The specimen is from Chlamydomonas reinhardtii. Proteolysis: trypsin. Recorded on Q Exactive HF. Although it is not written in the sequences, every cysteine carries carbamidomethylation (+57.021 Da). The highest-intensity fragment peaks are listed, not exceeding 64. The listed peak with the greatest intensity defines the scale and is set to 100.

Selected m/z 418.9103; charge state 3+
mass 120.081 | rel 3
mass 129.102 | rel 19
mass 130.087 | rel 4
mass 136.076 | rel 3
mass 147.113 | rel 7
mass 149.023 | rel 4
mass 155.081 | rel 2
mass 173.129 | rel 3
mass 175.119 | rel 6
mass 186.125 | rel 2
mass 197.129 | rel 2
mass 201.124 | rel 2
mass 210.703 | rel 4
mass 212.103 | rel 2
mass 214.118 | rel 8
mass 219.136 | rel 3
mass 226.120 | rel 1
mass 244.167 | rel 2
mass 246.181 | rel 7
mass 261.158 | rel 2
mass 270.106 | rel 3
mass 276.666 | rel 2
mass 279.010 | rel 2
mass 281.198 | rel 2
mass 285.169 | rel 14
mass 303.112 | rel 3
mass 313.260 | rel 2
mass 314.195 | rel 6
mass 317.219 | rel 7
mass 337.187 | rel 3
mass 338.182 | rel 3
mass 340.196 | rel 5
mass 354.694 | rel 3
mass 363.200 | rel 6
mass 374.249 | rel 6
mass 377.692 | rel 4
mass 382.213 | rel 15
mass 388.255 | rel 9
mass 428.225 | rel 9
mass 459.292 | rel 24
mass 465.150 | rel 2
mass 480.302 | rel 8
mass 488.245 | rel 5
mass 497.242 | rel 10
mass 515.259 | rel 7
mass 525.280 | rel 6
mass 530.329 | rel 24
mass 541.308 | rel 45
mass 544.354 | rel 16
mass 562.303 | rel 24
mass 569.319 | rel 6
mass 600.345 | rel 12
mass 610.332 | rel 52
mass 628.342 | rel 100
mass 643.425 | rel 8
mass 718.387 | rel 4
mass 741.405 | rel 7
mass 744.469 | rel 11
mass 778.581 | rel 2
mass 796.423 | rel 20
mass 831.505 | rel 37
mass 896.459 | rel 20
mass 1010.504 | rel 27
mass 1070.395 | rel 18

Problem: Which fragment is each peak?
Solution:
y1: 147.113
y2: 246.181
y3: 317.219
y4: 388.255
y5: 459.292
y6: 530.329
y7 2+: 314.195
b5: 541.308
b6: 628.342
b7 2+: 363.200
b8: 796.423
y1-H2O: 129.102
y1-NH3: 130.087
b6-H2O: 610.332
a6: 600.345
internal-AAA: 214.118
internal-GRVD: 428.225

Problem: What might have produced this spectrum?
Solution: LGRVDSPAAAAVK
Estimated probability: 0.99